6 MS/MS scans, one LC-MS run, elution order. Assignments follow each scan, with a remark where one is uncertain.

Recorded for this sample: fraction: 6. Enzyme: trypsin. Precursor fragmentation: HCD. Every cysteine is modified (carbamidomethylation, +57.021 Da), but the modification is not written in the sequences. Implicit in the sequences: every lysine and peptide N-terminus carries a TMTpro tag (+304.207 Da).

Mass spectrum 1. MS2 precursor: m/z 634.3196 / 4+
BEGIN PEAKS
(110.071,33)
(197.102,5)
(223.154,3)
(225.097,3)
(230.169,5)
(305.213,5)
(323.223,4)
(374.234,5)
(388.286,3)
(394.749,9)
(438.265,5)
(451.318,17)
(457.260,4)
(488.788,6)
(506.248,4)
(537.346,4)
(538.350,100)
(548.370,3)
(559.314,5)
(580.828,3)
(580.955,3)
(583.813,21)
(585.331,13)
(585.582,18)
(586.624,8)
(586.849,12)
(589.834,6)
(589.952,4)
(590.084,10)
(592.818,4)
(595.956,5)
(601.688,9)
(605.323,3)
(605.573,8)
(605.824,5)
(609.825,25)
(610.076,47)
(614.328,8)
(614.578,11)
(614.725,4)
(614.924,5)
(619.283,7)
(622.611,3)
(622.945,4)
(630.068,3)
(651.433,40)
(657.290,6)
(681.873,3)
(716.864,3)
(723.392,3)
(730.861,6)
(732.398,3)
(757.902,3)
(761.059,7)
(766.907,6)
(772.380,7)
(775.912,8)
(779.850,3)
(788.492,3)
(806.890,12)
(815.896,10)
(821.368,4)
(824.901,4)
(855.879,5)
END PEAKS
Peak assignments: [(451.32, "y1"), (538.35, "y2"), (651.43, "y3"), (788.49, "y4"), (394.75, "y4(2+)"), (438.27, "y5(2+)"), (488.79, "y6(2+)"), (586.85, "y8(2+)"), (657.29, "b3"), (506.25, "b6(2+)"), (779.85, "b11(2+)"), (559.31, "b3-H3PO4"), (457.26, "b6-H3PO4(2+)"), (730.86, "b11-H3PO4(2+)"), (821.37, "b12-H2O(2+)"), (824.90, "b13-H3PO4(2+)"), (609.83, "precursor-H3PO4(4+)"), (630.07, "precursor-NH3(4+)"), (197.10, "int(SH-CO)"), (225.10, "int(SH)"), (110.07, "Imm-H"), (305.21, "cleaved tag"), (610.08, "precursor-H3PO4(4+) 13C")]
Peptide matches:
  S(+79.97)ANPTRPSS(+79.97)PVTSHISK | fairly confident
  S(+79.97)ANPTRPS(+79.97)SPVTSHISK | doubtful
These differ only in where the modification sits.
PTMs: phosphorylation on S1 and phosphorylation on S9 | Neutral mass: 2533.249 Da

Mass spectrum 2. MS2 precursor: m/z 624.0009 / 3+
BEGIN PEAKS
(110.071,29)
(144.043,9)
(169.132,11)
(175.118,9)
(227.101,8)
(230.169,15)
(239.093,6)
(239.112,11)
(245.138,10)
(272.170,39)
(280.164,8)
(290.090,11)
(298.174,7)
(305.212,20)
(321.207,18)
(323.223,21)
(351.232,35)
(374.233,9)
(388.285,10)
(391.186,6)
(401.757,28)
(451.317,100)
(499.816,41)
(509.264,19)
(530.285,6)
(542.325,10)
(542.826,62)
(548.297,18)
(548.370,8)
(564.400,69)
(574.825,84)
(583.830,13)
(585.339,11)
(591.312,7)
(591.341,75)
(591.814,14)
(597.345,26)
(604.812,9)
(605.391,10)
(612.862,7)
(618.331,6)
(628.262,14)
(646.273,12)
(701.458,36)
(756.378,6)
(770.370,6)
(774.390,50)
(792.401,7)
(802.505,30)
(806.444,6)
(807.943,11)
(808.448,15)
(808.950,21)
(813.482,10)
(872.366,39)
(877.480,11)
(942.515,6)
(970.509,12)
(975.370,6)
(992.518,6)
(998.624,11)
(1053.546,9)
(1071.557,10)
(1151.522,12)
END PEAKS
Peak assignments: [(451.32, "y1"), (564.40, "y2"), (701.46, "y3"), (351.23, "y3(2+)"), (802.51, "y4"), (401.76, "y4(2+)"), (998.62, "y6"), (499.82, "y6(2+)"), (612.86, "y8(2+)"), (646.27, "b3"), (872.37, "b5"), (548.30, "b3-H3PO4"), (628.26, "b3-H2O"), (774.39, "b5-H3PO4"), (970.51, "b7-H3PO4"), (1071.56, "b8-H3PO4"), (1151.52, "b8-H2O"), (604.81, "b9-H3PO4(2+)"), (591.34, "precursor-H3PO4(3+)"), (227.10, "int(PE)"), (239.11, "int(TH)"), (280.16, "int(PVT-H2O)"), (298.17, "int(PVT)"), (110.07, "Imm-H"), (305.21, "cleaved tag")]
Peptide matches:
  S(+79.97)SSPEPVTHLK | leaning
  SS(+79.97)SPEPVTHLK | doubtful
  SSS(+79.97)PEPVTHLK | doubtful
These differ only in where the modification sits.
Neutral mass: 1868.981 Da

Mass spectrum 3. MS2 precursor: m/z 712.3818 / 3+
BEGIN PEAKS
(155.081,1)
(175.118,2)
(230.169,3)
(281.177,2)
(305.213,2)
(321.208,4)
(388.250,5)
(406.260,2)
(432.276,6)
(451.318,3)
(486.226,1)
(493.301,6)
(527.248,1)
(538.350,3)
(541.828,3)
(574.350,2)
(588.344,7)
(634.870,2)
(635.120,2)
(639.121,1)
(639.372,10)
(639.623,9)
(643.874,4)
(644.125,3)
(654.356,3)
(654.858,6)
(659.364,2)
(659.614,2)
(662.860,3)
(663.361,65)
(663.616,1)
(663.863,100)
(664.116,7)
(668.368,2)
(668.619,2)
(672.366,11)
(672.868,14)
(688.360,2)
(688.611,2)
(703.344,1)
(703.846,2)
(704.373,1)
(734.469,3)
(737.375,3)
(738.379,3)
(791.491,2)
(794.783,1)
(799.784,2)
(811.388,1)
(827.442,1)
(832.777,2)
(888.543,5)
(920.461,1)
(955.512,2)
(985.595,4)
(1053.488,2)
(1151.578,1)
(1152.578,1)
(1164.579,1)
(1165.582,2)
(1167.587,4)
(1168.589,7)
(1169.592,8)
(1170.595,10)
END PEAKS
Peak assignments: [(451.32, "y1"), (538.35, "y2"), (734.47, "y4"), (791.49, "y5"), (888.54, "y6"), (985.60, "y7"), (493.30, "y7(2+)"), (541.83, "y8(2+)"), (486.23, "b1"), (811.39, "b4"), (1053.49, "b7"), (955.51, "b7-H3PO4"), (305.21, "cleaved tag")]
Peptide matches:
  T(+79.97)PEVGQGPPPGPVSK | leaning
Neutral mass: 2134.124 Da

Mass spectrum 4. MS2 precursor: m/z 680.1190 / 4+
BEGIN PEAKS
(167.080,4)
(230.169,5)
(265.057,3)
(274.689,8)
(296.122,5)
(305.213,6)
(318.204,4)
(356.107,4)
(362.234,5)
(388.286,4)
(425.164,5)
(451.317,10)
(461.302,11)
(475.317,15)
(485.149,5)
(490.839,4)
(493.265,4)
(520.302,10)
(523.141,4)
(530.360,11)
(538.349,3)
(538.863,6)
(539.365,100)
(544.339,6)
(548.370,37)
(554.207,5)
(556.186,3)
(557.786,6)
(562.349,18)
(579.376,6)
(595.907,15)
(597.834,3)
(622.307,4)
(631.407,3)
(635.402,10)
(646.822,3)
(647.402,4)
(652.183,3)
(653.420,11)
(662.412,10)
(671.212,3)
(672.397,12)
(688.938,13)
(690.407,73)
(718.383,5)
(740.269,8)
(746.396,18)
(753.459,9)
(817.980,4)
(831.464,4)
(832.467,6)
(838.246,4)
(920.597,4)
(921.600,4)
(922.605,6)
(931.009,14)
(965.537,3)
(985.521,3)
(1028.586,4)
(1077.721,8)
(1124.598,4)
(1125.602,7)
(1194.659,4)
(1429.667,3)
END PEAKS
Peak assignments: [(451.32, "y1"), (548.37, "y2"), (274.69, "y2(2+)"), (490.84, "y3(2+)"), (1077.72, "y4"), (539.37, "y4(2+)"), (595.91, "y5(2+)"), (653.42, "y6(2+)"), (688.94, "y7(2+)"), (753.46, "y8(2+)"), (817.98, "y9(2+)"), (362.23, "b1"), (475.32, "b2"), (562.35, "b3"), (690.41, "b4"), (530.36, "y2-H2O"), (965.54, "y12-H3PO4(2+)"), (544.34, "b3-H2O"), (672.40, "b4-H2O"), (985.52, "b7-H3PO4"), (1429.67, "b11-H3PO4"), (662.41, "a4"), (265.06, "int(PS(+79.97))"), (523.14, "int(PS(+79.97)EE)"), (652.18, "int(PS(+79.97)EEE)"), (305.21, "cleaved tag")]
Peptide matches:
  GLSQPS(+79.97)EEEADIPKPK | confident
PTMs: phosphorylation on S6 | Neutral mass: 2716.447 Da | Specificity: one end was not made by the enzyme

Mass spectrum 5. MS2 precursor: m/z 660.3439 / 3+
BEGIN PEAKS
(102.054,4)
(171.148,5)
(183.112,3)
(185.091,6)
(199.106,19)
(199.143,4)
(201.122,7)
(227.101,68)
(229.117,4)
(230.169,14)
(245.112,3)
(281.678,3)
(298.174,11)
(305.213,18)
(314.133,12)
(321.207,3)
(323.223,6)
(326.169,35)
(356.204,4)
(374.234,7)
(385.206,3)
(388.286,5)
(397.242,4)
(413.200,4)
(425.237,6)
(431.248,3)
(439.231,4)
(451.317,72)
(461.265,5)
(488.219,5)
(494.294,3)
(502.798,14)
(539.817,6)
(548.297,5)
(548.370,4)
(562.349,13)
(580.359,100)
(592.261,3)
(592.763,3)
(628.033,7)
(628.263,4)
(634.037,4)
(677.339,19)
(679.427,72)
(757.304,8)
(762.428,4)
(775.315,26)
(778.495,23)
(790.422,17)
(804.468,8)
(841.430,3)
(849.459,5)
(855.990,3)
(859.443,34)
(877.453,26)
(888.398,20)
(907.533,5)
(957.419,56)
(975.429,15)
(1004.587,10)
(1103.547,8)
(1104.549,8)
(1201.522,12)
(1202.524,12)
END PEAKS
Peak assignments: [(451.32, "y1"), (580.36, "y2"), (679.43, "y3"), (778.50, "y4"), (907.53, "y5"), (1004.59, "y6"), (502.80, "y6(2+)"), (775.32, "b4"), (888.40, "b5"), (975.43, "b6"), (1201.52, "b8"), (562.35, "y2-H2O"), (281.68, "y2-H2O(2+)"), (461.27, "b2-H3PO4"), (548.30, "b3-H3PO4"), (628.26, "b3-H2O"), (677.34, "b4-H3PO4"), (757.30, "b4-H2O"), (790.42, "b5-H3PO4"), (877.45, "b6-H3PO4"), (957.42, "b6-H2O"), (1103.55, "b8-H3PO4"), (171.15, "int(VV-CO)"), (183.11, "int(LS-H2O)"), (185.09, "int(SP)"), (199.11, "int(PE-CO)"), (199.14, "int(VV)"), (201.12, "int(LS)"), (227.10, "int(PE)"), (229.12, "int(EV)"), (298.17, "int(LSP)"), (314.13, "int(SPE)"), (326.17, "int(PEV)"), (413.20, "int(SPEV)"), (425.24, "int(PEVV)"), (102.05, "Imm-E"), (305.21, "cleaved tag"), (1104.55, "b8-H3PO4 13C"), (1202.52, "b8 13C")]
Peptide matches:
  S(+79.97)SSELSPEVVEK | leaning
  SS(+79.97)SELSPEVVEK | doubtful
These differ only in where the modification sits.
Neutral mass: 1978.010 Da

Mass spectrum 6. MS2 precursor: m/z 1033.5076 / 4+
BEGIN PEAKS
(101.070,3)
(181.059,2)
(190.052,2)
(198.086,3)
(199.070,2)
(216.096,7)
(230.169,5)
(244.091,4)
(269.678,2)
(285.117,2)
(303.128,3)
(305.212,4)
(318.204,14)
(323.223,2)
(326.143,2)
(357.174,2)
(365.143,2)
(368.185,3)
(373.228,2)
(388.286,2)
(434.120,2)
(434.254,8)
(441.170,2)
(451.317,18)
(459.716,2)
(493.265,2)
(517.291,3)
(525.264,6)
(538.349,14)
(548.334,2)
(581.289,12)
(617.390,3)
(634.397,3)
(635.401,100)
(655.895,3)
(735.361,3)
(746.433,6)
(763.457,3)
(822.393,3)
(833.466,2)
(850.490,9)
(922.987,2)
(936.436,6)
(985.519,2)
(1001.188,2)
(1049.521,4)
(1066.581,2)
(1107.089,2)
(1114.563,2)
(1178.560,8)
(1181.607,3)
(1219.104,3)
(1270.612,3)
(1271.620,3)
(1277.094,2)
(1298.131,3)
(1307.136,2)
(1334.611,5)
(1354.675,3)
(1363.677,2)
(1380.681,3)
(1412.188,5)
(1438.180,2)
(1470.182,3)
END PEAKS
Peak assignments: [(451.32, "y1"), (538.35, "y2"), (269.68, "y2(2+)"), (635.40, "y3"), (318.20, "y3(2+)"), (763.46, "y4"), (850.49, "y5"), (434.25, "b1"), (581.29, "b2"), (735.36, "b4"), (822.39, "b5"), (936.44, "b6"), (1049.52, "b7"), (1178.56, "b8"), (617.39, "y3-H2O"), (746.43, "y4-NH3"), (373.23, "y4-H2O(2+)"), (833.47, "y5-NH3"), (517.29, "b2-CH4SO"), (985.52, "b7-CH4SO"), (1114.56, "b8-CH4SO"), (1334.61, "b10-H3PO4"), (198.09, "int(QS-H2O)"), (216.10, "int(QS)"), (244.09, "int(DQ)"), (285.12, "int(SQS-H2O)"), (303.13, "int(SQS)"), (357.17, "int(NIE)"), (101.07, "Imm-Q"), (305.21, "cleaved tag")]
Peptide matches:
  EM(+15.99)PGSNIESS(+79.97)PEVEERPAVLSALDQSQSQPSK | tentative
  EM(+15.99)PGSNIES(+79.97)SPEVEERPAVLSALDQSQSQPSK | doubtful
  EM(+15.99)PGSNIESSPEVEERPAVLS(+79.97)ALDQSQSQPSK | doubtful
  EM(+15.99)PGSNIESSPEVEERPAVLSALDQS(+79.97)QSQPSK | doubtful
These differ only in where the modification sits.
Neutral mass: 4130.001 Da